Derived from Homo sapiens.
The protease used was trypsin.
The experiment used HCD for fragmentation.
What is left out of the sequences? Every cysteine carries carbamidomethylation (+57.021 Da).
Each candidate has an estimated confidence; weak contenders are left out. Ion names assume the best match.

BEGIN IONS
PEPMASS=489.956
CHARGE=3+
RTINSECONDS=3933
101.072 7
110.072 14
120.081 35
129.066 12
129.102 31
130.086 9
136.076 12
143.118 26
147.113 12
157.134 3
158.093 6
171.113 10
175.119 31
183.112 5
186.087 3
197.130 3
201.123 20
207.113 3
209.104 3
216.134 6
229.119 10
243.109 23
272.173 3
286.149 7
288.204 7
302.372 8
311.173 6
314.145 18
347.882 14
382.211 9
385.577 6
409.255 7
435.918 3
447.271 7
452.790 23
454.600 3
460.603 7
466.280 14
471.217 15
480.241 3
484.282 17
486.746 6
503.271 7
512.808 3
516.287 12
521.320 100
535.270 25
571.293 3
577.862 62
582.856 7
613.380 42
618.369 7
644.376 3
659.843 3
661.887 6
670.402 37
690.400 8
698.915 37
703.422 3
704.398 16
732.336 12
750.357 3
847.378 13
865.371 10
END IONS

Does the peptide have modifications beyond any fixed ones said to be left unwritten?
No, there is none to report.

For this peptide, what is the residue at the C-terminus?
Arginine, symbol R.

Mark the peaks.
y1+ 175.119
y7++ 452.790
y8++ 521.320
y9++ 577.862
y10++ 613.380
y10+++ 409.255
y11++ 670.402
y11+++ 447.271
y12++ 698.915
y12+++ 466.280
b2+ 129.066
b3+ 243.109
b4+ 314.145
y1-NH3+ 158.093
y5-NH3+ 703.422
y8-NH3++ 512.808
y11-NH3++ 661.887
y12-NH3++ 690.400
a2+ 101.072
a4+ 286.149
precursor-NH3+++ 484.282
internal NA 186.087
internal HA 209.104
imm(H) 110.072
imm(Y) 136.076

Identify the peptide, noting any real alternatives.
AGNAIHAILLYRR
Probability correct: 99%
Lower-ranked matches: none found